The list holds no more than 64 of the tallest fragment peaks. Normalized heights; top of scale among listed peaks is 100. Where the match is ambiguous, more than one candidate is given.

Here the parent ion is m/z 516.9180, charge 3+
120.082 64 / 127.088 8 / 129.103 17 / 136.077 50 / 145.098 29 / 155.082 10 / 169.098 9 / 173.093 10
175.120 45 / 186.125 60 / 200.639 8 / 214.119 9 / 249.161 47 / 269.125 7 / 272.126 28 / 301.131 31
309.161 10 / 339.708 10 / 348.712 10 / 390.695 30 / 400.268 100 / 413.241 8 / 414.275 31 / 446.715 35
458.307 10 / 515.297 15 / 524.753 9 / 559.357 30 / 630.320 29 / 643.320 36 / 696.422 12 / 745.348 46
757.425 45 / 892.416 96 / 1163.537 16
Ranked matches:
1) ATNVDGVFDDDPKR (prob. 99%)
Formula: C65H101N19O25; Precursor mass error: +6.8 ppm; Precursor neutral mass: 1547.732 Da; Residues the ladder does not order: A1-T2, N3-V4, G6-V7, P12-K13
Labelled peaks: 120.082 = Imm-F | 145.098 = a2 | 155.082 = b2-H2O | 173.093 = b2 | 175.120 = y1 | 186.125 = NV-CO internal | 200.639 = y3^2+ | 214.119 = NV internal | 269.125 = b3-H2O | 272.126 = VDG internal | 400.268 = y3 | 446.715 = y7^2+ | 515.297 = y4 | 524.753 = y9^2+ | 630.320 = y5 | 745.348 = y6 | 892.416 = y7 | 1163.537 = y10

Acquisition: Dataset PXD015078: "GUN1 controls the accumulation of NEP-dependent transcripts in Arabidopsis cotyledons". Organism(s): Arabidopsis thaliana. Sample details: strain: Col-0; genotype: wild type; material: seedlings (cotyledons); treatment: lincomycin; time: 6 days after sowing; extract: soluble protein fraction. The protease here was trypsin. Run on Q Exactive.